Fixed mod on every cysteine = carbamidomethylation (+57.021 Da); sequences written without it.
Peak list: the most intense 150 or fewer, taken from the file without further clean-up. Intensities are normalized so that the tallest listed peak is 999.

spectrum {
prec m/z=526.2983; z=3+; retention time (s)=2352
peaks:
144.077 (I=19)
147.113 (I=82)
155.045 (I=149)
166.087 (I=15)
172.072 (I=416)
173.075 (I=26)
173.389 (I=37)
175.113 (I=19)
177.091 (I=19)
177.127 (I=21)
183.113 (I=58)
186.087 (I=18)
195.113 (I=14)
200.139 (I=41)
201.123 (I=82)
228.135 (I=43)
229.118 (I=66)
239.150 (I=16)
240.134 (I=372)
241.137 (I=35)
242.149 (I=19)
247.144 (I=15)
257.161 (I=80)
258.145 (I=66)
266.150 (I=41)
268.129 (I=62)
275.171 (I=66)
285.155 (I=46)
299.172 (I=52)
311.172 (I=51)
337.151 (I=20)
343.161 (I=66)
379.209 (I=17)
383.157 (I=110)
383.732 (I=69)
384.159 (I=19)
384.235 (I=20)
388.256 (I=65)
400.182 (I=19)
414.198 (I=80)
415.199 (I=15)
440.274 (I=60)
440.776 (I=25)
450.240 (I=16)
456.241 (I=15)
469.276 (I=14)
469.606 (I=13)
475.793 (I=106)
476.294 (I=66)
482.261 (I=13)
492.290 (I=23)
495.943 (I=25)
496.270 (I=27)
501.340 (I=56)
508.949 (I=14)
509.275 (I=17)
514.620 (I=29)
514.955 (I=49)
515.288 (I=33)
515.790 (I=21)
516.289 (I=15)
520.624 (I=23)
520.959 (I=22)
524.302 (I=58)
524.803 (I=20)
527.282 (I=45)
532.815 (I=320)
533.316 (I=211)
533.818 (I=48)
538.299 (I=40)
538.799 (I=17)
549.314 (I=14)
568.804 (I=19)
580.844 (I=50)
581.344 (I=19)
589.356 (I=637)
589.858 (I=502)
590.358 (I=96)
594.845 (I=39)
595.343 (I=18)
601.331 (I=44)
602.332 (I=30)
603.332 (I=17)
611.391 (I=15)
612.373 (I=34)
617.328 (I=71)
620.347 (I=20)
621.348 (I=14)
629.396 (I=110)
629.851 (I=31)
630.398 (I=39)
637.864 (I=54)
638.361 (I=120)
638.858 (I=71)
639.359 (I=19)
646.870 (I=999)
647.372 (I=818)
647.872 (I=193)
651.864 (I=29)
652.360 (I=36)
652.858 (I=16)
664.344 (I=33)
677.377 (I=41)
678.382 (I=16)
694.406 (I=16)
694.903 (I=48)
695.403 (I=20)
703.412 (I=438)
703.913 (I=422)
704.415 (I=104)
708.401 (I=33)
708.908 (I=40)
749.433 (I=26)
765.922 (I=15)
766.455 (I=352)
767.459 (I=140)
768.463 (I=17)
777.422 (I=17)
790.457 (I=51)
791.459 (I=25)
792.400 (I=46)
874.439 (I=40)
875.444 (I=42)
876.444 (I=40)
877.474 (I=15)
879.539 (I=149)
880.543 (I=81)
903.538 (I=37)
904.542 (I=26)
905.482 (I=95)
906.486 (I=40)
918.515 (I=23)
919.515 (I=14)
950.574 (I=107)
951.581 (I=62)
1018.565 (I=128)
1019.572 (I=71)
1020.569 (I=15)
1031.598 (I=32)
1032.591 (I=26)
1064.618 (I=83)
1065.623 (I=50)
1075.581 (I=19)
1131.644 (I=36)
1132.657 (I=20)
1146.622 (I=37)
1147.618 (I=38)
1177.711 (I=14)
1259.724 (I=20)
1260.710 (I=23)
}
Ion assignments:
y1 +K: 147.11
y2 +Q: 275.17
y3 +L: 388.26
y4 +L: 501.34
y5 +Q: 629.40
y6 +H: 766.46
y6 2+: 383.73
y7 +L: 879.54
y7 2+: 440.27
y8 +A: 950.57
y8 2+: 475.79
y9 +N: 1064.62
y9 2+: 532.82
y10 +L: 1177.71
y10 2+: 589.36
y11 2+ +D: 646.87
y12 2+ +I: 703.41
y12 3+: 469.28
b2 +GN: 172.07
b3 +I: 285.16
b4 +D: 400.18
b12 2+: 651.86
y2-NH3: 258.15
y5-NH3: 612.37
y6-NH3: 749.43
y9-NH3 2+: 524.30
y10-NH3 2+: 580.84
y11-H2O 2+: 637.86
y11-NH3 2+: 638.36
y12-H2O 2+: 694.41
y12-NH3 2+: 694.90
b2-NH3: 155.05
b3-NH3: 268.13
b4-NH3: 383.16
a2: 144.08
a3: 257.16
precursor-NH3 3+: 520.62
internal NA: 186.09
internal NI-CO: 200.14
internal ID-CO: 201.12
internal NI: 228.14
internal ID: 229.12
internal QL: 242.15
internal LNA: 299.17
internal NID: 343.16
internal LHQ: 379.21
internal DLNA: 414.20
internal LHQL: 492.29
b2 iso1: 173.08
b4-NH3 iso1: 384.16
y6 2+ iso1: 384.24
internal DLNA iso1: 415.20
y7 2+ iso1: 440.78
y12 3+ iso1: 469.61
y8 2+ iso1: 476.29
precursor-NH3 3+ iso1: 520.96
y9-NH3 2+ iso1: 524.80
y9 2+ iso1: 533.32
y9 2+ iso2: 533.82
y10-NH3 2+ iso1: 581.34
y10 2+ iso1: 589.86
y10 2+ iso2: 590.36
y5 iso1: 630.40
y11-NH3 2+ iso1: 638.86
y11-NH3 2+ iso2: 639.36
y11 2+ iso1: 647.37
y11 2+ iso2: 647.87
b12 2+ iso1: 652.36
b12 2+ iso2: 652.86
y12-NH3 2+ iso1: 695.40
y12 2+ iso1: 703.91
y12 2+ iso2: 704.42
y6 iso1: 767.46
y6 iso2: 768.46
y7 iso1: 880.54
y8 iso1: 951.58
y9 iso1: 1065.62
Call: GNIDLNALHQLLQK
ID confidence: almost certain
Alternatives: none
Molecular formula: C69H117N21O21
Calculated mass: 1575.8733 Da
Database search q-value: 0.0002
Organism: Ferrimicrobium acidiphilum
Measured neutral mass: 1575.873 Da

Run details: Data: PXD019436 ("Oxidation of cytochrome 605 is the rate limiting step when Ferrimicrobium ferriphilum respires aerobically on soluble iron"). The sample material stems from Ferrimicrobium acidiphilum DSM 19497. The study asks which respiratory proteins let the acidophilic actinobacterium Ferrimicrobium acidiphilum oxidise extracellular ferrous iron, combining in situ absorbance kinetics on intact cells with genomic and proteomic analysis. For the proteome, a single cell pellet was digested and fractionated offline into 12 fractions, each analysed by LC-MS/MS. Sample details: run type: fraction series; strain: DSM 19497; material: cells; fraction: basic reverse phase fraction 03. Proteins were subjected to digestion with trypsin. Fragment spectra were generated by HCD and measured on Orbitrap Fusion.